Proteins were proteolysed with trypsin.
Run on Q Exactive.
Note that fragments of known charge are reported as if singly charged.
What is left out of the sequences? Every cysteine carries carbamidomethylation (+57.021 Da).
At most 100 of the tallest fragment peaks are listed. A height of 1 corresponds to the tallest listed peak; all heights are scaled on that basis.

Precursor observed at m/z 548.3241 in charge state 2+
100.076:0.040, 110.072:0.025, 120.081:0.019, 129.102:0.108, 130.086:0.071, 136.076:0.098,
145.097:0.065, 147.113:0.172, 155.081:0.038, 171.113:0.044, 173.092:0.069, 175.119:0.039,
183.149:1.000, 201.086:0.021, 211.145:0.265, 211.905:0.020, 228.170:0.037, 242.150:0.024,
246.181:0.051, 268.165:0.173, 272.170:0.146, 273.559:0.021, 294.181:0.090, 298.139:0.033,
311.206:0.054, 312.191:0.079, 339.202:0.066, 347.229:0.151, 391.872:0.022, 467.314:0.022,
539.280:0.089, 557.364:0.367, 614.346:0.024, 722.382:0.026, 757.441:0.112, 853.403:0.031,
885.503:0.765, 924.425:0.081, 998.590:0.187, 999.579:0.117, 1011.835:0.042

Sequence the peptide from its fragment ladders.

The precursor at m/z 548.3241, charge 2+, has a neutral mass of 1094.634 Da.

y-ion series, C-terminus onward, starting at 19.018 (water plus a proton):
y1 147.113: +128.095 = K
y2 246.181: +99.068 = V
y3 347.229: +101.048 = T
y5 557.364: +210.135 = a gap that fits L/I + P (order open)
y7 757.441: +200.077 = a gap that fits A + E (order open)
y? 885.503: +128.062 = a gap that fits Q, or A + G (order open)
y? 998.590: +113.087 = L/I
Delta (MH+ - last y): 97.05 = P

b-ion ladder, read starting at the N-terminus, from a single proton (1.007):
b2 211.145: +210.138 = a gap that fits L/I + P (order open)
b3 268.165: +57.020 = G
b4 339.202: +71.037 = A
b6 539.280: +200.078 = a gap that fits A + E (order open)

Together the steps give PLGA(200.078 Da)(210.135 Da)TVK, with each open stretch written as its mass. L = Leu or Ile.

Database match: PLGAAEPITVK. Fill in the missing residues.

The gap of 200.078 is AE, calculated 200.080.
The gap of 210.135 is PI, calculated 210.137.
Calculated mass 1094.634 Da; observed 1094.634 Da.

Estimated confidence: confident, 99%
What each peak is:
a2+ 183.149
y9+ 885.503
y5+ 557.364
b2+ 211.145
y10+ 998.590
b3+ 268.165
y1+ 147.113
y3+ 347.229
y7+ 757.441
y1-H2O+ 129.102
int(PIT-H2O) 294.181
b6+ 539.280
int(PIT) 312.191
y1-NH3+ 130.086
int(AE-CO) 173.092
b4+ 339.202
a4+ 311.206
y2+ 246.181
int(LG) 171.113
y2-H2O+ 228.170
int(AEP) 298.139
int(LGA) 242.150
int(AE) 201.086